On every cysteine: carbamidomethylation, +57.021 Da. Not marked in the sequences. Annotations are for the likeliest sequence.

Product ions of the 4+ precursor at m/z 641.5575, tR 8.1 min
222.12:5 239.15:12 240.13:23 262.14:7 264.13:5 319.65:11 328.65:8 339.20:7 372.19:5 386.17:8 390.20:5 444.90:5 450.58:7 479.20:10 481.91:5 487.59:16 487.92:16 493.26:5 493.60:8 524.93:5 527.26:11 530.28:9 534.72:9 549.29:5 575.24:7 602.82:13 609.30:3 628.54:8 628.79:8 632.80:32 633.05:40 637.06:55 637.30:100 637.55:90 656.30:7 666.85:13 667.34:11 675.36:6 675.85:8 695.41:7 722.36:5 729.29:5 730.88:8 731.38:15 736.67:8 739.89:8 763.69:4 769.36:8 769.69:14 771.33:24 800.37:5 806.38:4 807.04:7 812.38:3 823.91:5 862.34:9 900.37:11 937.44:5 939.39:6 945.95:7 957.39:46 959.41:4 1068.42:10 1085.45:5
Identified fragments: b2-H2O = 239.15; b2-NH3 = 240.13; y2 = 262.14; y4(2+) = 264.13; y5-H2O(2+) = 319.65; y5(2+) = 328.65; b3-NH3 = 339.20; y3-H2O = 372.19; y6(2+) = 386.17; y3 = 390.20; y8(2+) = 479.20; b12(3+) = 493.60; y4 = 527.26; y9-NH3(2+) = 534.72; y14(3+) = 575.24; b10-NH3(2+) = 602.82; prec-H2O(4+) = 637.06; prec-NH3(4+) = 637.30; prec-NH3(4+) isotope = 637.55; y5 = 656.30; b11-H2O(2+) = 666.85; b11-NH3(2+) = 667.34; b11(2+) = 675.85; b6-NH3 = 695.41; y12(2+) = 729.29; b12-H2O(2+) = 730.88; b12-NH3(2+) = 731.38; y18(3+) = 736.67; b12(2+) = 739.89; y19(3+) = 769.69; y6 = 771.33; b20(3+) = 806.38; y20(3+) = 812.38; b14-NH3(2+) = 823.91; y14(2+) = 862.34; y7 = 900.37; y8-H2O = 939.39; b16-NH3(2+) = 945.95; y8 = 957.39; y9-NH3 = 1068.42; y9 = 1085.45
Proposed peptides: {"QKVEKVKHEDQ[+0.9840]QQGEDEHQDK": 0.60, "QKVEKVKHEDQQ[+0.9840]QGEDEHQDK": 0.35}
Protein match: Beta-casein (CSN2, P05814)
Residues: 34-54
Taxon: Homo sapiens
Precursor neutral mass: 2562.201 Da

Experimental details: Material from Homo sapiens was analysed. Sample details: material: breast milk. Proteins were proteolysed with trypsin. The experiment used HCD for fragmentation.